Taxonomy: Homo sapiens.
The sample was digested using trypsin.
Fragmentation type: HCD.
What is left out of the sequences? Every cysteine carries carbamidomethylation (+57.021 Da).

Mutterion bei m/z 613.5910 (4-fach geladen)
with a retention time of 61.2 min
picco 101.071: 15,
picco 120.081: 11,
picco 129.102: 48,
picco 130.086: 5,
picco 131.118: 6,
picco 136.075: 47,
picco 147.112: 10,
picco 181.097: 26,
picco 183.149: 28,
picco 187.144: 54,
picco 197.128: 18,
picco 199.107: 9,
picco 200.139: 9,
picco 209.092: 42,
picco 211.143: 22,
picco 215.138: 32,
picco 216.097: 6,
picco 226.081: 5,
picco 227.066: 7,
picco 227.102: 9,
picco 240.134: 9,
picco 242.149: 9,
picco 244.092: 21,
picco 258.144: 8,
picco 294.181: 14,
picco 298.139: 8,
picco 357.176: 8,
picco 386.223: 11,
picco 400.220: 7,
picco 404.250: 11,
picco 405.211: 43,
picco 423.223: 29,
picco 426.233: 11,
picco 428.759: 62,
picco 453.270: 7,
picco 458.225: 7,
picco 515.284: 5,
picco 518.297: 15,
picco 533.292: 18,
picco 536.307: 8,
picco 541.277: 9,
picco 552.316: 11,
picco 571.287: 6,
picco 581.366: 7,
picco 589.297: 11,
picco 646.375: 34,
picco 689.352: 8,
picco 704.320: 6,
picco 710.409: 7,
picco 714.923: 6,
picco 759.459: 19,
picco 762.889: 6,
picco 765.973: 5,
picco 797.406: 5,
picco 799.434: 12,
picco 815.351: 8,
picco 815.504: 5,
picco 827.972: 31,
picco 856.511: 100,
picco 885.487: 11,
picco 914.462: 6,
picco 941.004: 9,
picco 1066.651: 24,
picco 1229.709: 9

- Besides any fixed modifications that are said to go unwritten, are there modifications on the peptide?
  Nope.

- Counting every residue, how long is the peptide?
  Residues: 21.

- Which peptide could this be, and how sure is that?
  EPITLQDPEAKYPLPLIEKEK 0.99

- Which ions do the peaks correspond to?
  101.071 -> imm Q; 129.102 -> y1-H2O; 130.086 -> y1-NH3; 136.075 -> imm Y; 147.112 -> y1; 183.149 -> int. PI-CO; 187.144 -> int. IT-CO; 197.128 -> int. IT-H2O; 199.107 -> a2; 200.139 -> int. AK; 209.092 -> b2-H2O; 211.143 -> int. PI; 215.138 -> int. IT; 216.097 -> int. QD-CO; 227.102 -> b2; 242.149 -> int. LQ; 244.092 -> int. QD; 258.144 -> y2-H2O; 298.139 -> int. PEA; 357.176 -> int. LQD; 404.250 -> y3; 423.223 -> b4-H2O; 426.233 -> int. PEAK; 428.759 -> y7 2+; 453.270 -> y11 3+; 458.225 -> int. TLQD; 515.284 -> y4-H2O; 533.292 -> y4; 536.307 -> b5-H2O; 552.316 -> y14 3+; 581.366 -> int. PLIEK; 589.297 -> int. PEAKY; 646.375 -> y5; 710.409 -> int. PLIEKE; 714.923 -> y12 2+; 759.459 -> y6; 797.406 -> b7; 827.972 -> y14 2+; 856.511 -> y7; 885.487 -> y15 2+; 941.004 -> y16-NH3 2+; 1066.651 -> y9; 1229.709 -> y10

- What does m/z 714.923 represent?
  The identity of the m/z 714.923 peak is y12 2+: the last 12 residues (AKYPLPLIEKEK), charge 2+.

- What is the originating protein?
  NADH-cytochrome b5 reductase 2 (CYB5R2, Q6BCY4), residues 7 to 27.